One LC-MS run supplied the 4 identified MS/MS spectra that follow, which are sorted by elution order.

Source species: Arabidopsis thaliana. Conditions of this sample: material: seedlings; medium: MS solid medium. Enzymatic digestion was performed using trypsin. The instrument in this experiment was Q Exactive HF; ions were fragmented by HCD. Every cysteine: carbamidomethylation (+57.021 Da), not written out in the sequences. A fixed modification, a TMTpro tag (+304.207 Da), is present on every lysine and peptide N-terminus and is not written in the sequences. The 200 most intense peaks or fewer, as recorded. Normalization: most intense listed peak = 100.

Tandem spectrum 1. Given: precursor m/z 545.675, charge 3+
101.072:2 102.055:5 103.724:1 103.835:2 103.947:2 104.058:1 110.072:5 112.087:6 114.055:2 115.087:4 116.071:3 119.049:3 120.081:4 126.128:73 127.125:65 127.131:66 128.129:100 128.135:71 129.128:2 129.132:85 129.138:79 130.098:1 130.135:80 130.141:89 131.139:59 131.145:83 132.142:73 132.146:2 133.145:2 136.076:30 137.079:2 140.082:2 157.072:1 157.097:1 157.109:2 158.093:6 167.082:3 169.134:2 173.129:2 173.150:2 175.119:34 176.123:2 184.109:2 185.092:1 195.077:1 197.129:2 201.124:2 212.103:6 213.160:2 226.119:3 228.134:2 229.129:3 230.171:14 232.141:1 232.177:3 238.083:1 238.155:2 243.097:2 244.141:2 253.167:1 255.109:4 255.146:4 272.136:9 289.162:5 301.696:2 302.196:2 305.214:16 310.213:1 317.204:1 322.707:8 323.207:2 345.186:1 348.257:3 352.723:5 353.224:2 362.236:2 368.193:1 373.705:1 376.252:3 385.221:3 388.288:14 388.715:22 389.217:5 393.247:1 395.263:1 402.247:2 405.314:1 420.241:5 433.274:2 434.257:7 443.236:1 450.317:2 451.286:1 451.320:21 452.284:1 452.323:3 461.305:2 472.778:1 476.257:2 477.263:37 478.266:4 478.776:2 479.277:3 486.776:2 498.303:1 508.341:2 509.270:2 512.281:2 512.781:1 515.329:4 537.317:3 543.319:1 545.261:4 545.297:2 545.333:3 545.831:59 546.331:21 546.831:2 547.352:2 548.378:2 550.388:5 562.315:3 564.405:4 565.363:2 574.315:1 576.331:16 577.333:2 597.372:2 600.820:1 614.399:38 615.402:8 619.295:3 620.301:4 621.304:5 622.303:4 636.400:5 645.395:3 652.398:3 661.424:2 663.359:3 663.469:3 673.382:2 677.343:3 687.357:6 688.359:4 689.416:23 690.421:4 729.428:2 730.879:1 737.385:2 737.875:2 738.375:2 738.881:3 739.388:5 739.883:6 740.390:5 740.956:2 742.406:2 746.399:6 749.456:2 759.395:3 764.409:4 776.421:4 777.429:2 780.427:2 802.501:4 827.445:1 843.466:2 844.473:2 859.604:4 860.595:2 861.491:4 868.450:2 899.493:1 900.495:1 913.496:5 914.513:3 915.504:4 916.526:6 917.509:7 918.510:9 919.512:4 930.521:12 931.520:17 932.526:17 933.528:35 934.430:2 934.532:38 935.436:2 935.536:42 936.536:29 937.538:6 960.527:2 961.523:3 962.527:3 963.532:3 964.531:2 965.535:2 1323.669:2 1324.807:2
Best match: AREDPVIVK - 0.90
PTMs: only the fixed ones | Molecular formula: C61[13C]14H129N15[15N]4O20 | Bond coverage: 5 of 8
Explained peaks: 102.055 immonium E, 112.087 immonium R-NH3, 126.128 reporter ion, 127.125 reporter ion, 127.131 reporter ion, 128.129 reporter ion, 128.135 reporter ion, 129.128 reporter ion, 129.132 reporter ion, 129.138 reporter ion, 130.135 reporter ion, 130.141 reporter ion, 131.139 reporter ion, 131.145 reporter ion, 132.142 reporter ion, 132.146 reporter ion, 133.145 reporter ion, 305.214 intact tag, 348.257 a1, 376.252 b1, 388.715 b4 2+, 389.217 b4 2+ isotope, 451.320 y1, 452.323 y1 isotope, 486.776 b6 2+, 515.329 b2-NH3, 543.319 b7 2+, 550.388 y2, 663.469 y3, 759.395 b4-NH3, 776.421 b4, 777.429 b4 isotope

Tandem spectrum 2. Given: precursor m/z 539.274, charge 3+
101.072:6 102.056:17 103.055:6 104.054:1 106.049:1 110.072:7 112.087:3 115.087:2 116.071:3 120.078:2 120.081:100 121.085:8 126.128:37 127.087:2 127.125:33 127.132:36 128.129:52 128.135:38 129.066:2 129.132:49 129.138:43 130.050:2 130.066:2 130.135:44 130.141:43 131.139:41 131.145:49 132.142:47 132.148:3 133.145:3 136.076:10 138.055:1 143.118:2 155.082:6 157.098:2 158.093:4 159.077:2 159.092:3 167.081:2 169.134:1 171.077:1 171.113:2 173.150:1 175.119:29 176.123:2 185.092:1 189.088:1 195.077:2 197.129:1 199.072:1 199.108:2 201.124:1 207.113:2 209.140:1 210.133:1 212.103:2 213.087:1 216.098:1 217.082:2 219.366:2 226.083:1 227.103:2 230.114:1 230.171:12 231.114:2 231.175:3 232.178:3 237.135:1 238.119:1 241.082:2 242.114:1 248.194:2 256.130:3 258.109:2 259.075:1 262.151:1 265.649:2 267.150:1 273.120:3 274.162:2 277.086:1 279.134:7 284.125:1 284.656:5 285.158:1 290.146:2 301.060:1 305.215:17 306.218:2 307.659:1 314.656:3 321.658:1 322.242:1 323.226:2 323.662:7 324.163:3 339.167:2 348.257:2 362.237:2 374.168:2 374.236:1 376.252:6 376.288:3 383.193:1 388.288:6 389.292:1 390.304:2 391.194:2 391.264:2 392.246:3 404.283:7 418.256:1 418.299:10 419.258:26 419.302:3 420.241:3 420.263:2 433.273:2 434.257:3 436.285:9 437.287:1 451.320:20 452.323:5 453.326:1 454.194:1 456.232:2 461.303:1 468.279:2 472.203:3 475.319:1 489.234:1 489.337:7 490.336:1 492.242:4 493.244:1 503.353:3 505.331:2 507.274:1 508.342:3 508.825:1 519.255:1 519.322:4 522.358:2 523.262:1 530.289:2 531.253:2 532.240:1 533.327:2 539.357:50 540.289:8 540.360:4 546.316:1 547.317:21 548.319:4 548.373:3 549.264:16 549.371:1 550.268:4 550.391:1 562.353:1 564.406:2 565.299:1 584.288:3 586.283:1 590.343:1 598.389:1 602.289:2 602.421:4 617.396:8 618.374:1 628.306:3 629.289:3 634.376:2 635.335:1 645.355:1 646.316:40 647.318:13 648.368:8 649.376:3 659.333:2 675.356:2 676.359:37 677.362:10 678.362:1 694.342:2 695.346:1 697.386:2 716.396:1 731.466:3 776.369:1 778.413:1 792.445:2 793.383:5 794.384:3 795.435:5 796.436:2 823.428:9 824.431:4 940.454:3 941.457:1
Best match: NQEFFPGTTDR - 0.99
PTMs: only the fixed ones | Molecular formula: C65[13C]7H107N17[15N]2O23 | Bond coverage: 10 of 10
Explained peaks: 101.072 immonium Q, 102.056 immonium E, 112.087 immonium R-NH3, 120.081 immonium F, 121.085 immonium F isotope, 126.128 reporter ion, 127.087 int PG-CO, 127.125 reporter ion, 127.132 reporter ion, 128.129 reporter ion, 128.135 reporter ion, 129.132 reporter ion, 129.138 reporter ion, 130.135 reporter ion, 130.141 reporter ion, 131.139 reporter ion, 131.145 reporter ion, 132.142 reporter ion, 132.148 reporter ion, 133.145 reporter ion, 155.082 int PG, 158.093 y1-NH3, 159.077 int GT, 175.119 y1, 176.123 y1 isotope, 189.088 int TD-CO, 199.072 int TD-H2O, 217.082 int TD, 230.114 int QE-CO, 238.119 int PGT-H2O, 256.130 int PGT, 258.109 int QE, 273.120 y2-NH3, 290.146 y2, 305.215 intact tag, 306.218 intact tag isotope, 314.656 y6-H2O 2+, 323.662 y6 2+, 324.163 y6 2+ isotope, 374.168 y3-NH3, 391.194 y3, 391.264 a1, 419.258 b1, 420.263 b1 isotope, 472.203 int PGTTD, 492.242 y4, 493.244 y4 isotope, 519.322 a2, 530.289 b2-NH3, 531.253 y5-H2O, 532.240 y5-NH3, 547.317 b2, 548.319 b2 isotope, 549.264 y5, 550.268 y5 isotope, 628.306 y6-H2O, 629.289 y6-NH3, 646.316 y6, 647.318 y6 isotope, 648.368 a3, 649.376 a3 isotope, 659.333 b3-NH3, 676.359 b3, 677.362 b3 isotope, 678.362 b3 2nd isotope, 793.383 y7, 794.384 y7 isotope, 795.435 a4, 796.436 a4 isotope, 823.428 b4, 824.431 b4 isotope, 940.454 y8, 941.457 y8 isotope

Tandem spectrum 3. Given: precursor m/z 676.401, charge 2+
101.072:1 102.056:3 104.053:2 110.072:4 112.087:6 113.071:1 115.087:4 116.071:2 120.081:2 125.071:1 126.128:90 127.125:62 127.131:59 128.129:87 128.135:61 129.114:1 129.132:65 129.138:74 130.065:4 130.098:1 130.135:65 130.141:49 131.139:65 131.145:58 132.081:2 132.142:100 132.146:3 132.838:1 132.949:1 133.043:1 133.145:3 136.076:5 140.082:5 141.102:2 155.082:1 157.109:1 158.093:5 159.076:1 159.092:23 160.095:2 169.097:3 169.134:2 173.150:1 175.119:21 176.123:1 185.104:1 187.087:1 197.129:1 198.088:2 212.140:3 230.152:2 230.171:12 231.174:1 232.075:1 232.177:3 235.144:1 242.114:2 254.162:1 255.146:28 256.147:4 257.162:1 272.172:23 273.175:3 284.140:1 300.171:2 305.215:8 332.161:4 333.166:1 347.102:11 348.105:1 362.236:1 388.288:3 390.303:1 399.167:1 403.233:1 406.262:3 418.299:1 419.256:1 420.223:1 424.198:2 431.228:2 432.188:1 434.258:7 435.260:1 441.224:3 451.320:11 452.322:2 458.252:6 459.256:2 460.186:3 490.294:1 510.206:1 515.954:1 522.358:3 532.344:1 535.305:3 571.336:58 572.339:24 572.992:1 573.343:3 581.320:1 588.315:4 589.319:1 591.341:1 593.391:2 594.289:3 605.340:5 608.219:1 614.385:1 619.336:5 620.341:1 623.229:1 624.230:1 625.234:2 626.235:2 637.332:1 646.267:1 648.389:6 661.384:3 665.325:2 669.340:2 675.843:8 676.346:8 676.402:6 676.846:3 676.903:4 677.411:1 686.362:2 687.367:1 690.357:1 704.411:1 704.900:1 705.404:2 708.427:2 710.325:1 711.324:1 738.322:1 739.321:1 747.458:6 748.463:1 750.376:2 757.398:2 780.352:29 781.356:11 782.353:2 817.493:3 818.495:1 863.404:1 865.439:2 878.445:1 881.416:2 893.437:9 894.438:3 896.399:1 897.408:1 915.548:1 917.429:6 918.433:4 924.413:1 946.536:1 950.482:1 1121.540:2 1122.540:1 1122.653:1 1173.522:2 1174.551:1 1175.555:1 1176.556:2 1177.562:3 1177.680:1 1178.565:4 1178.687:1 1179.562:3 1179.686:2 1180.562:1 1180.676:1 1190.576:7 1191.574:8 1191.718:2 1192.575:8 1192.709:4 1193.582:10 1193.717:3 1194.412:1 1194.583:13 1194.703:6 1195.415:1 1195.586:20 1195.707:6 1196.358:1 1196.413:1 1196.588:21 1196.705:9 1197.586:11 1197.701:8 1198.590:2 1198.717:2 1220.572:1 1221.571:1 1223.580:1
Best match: TELVPAYVR - 0.90
PTMs: only the fixed ones | Molecular formula: C56[13C]7H103N13[15N]2O17 | Bond coverage: 6 of 8
Explained peaks: 102.056 immonium E, 112.087 immonium R-NH3, 126.128 reporter ion, 127.125 reporter ion, 127.131 reporter ion, 128.129 reporter ion, 128.135 reporter ion, 129.114 immonium R, 129.132 reporter ion, 129.138 reporter ion, 130.135 reporter ion, 130.141 reporter ion, 131.139 reporter ion, 131.145 reporter ion, 132.142 reporter ion, 132.146 reporter ion, 133.145 reporter ion, 136.076 immonium Y, 157.109 y1-H2O, 158.093 y1-NH3, 175.119 y1, 176.123 y1 isotope, 257.162 y2-NH3, 305.215 intact tag, 406.262 b1, 420.223 y3-NH3, 535.305 b2, 588.315 y5-NH3, 589.319 y5-NH3 isotope, 605.340 y5, 648.389 b3, 676.402 precursor 2+, 676.903 precursor 2+ isotope, 677.411 precursor 2+ 2nd isotope, 704.411 y6, 747.458 b4, 748.463 b4 isotope, 817.493 y7, 818.495 y7 isotope, 915.548 b6, 946.536 y8, 1177.680 b8, 1178.687 b8 isotope

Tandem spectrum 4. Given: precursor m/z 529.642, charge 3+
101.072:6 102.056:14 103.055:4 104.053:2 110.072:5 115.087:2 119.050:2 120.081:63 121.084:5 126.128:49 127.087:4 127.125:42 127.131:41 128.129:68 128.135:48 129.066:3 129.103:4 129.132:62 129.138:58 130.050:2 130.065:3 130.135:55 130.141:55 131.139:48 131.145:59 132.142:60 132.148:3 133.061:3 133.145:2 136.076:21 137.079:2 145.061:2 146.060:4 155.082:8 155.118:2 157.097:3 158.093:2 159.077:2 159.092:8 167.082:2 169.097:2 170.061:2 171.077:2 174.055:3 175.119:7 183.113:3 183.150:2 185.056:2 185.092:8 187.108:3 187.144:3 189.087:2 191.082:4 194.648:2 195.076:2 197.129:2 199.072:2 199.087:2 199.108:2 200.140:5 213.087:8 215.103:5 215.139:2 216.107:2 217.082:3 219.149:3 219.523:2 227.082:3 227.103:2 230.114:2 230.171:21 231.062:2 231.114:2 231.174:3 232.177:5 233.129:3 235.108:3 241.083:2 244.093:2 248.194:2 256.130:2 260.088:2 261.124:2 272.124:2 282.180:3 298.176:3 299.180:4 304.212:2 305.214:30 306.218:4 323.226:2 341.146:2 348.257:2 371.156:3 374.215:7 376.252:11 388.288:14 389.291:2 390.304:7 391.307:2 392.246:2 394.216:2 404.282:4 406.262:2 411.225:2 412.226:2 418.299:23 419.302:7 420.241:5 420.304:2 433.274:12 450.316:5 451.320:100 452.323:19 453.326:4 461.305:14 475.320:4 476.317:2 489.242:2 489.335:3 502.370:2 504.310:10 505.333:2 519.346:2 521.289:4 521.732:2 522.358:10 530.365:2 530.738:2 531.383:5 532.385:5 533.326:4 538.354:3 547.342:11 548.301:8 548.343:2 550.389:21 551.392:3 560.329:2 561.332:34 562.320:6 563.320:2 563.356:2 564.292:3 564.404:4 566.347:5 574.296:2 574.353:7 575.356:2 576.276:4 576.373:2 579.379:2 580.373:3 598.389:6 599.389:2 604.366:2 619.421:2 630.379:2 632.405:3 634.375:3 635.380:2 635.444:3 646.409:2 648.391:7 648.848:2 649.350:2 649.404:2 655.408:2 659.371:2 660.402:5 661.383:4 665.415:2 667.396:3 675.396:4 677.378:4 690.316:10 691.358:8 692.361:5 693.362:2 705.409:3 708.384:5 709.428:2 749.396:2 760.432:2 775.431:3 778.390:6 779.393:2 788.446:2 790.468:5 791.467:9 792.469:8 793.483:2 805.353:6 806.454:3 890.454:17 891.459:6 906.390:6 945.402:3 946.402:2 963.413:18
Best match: AGAGVDDFVK - 0.99
PTMs: only the fixed ones | Molecular formula: C59[13C]14H117N13[15N]4O21 | Bond coverage: 9 of 9
Explained peaks: 120.081 immonium F, 121.084 immonium F isotope, 126.128 reporter ion, 127.125 reporter ion, 127.131 reporter ion, 128.129 reporter ion, 128.135 reporter ion, 129.132 reporter ion, 129.138 reporter ion, 130.135 reporter ion, 130.141 reporter ion, 131.139 reporter ion, 131.145 reporter ion, 132.142 reporter ion, 132.148 reporter ion, 133.145 reporter ion, 272.124 int GVD, 305.214 intact tag, 306.218 intact tag isotope, 348.257 a1, 376.252 b1, 433.274 b2, 451.320 y1, 452.323 y1 isotope, 453.326 y1 2nd isotope, 476.317 a3, 504.310 b3, 550.389 y2, 551.392 y2 isotope, 561.332 b4, 632.405 a5, 660.402 b5, 775.431 b6, 890.454 b7, 891.459 b7 isotope